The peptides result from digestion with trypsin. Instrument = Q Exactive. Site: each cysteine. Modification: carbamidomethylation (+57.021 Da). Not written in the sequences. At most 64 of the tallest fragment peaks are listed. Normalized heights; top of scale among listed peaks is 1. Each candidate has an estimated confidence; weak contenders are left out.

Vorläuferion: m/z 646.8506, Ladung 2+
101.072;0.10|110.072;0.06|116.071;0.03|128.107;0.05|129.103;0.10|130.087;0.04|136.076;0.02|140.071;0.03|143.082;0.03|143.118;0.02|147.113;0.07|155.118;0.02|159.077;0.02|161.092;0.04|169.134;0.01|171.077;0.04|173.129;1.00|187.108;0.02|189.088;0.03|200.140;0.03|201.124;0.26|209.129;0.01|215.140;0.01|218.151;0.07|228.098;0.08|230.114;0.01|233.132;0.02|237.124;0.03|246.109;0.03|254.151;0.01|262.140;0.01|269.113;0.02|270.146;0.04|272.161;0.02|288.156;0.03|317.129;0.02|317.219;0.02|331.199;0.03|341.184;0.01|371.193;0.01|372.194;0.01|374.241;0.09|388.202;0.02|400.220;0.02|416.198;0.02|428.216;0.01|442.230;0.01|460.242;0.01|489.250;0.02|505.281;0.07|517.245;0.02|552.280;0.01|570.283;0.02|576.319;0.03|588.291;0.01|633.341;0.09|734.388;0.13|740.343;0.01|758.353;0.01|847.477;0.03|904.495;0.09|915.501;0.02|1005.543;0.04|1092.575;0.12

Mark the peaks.
y_1 = 147.113 | y_2 = 218.151 | y_3 = 317.219 | y_4 = 374.241 | y_5 = 505.281 | y_6 = 576.319 | y_7 = 633.341 | y_8 = 734.388 | y_9 = 847.477 | y_10 = 904.495 | y_11 = 1005.543 | y_12 = 1092.575 | b_2 = 201.124 | b_3 = 288.156 | y_1-H2O = 129.103 | y_1-NH3 = 130.087 | y_2-H2O = 200.140 | b_3-H2O = 270.146 | b_4-H2O = 371.193 | b_5-H2O = 428.216 | a_2 = 173.129 | internal TG = 159.077 | internal ST-CO = 161.092 | internal ST-H2O = 171.077 | internal VS = 187.108 | internal ST = 189.088 | internal LT = 215.140 | internal STG-H2O = 228.098 | internal TGA = 230.114 | internal STG = 246.109 | internal TGL-H2O = 254.151 | internal TGL = 272.161 | internal GAMG = 317.129

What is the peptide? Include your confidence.
TVSTGLTGAMGVAK
Assignment confidence: 99%
Close rivals: nothing close

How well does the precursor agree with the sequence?
Against the calculated m/z of 646.8476, the error is +4.7 ppm.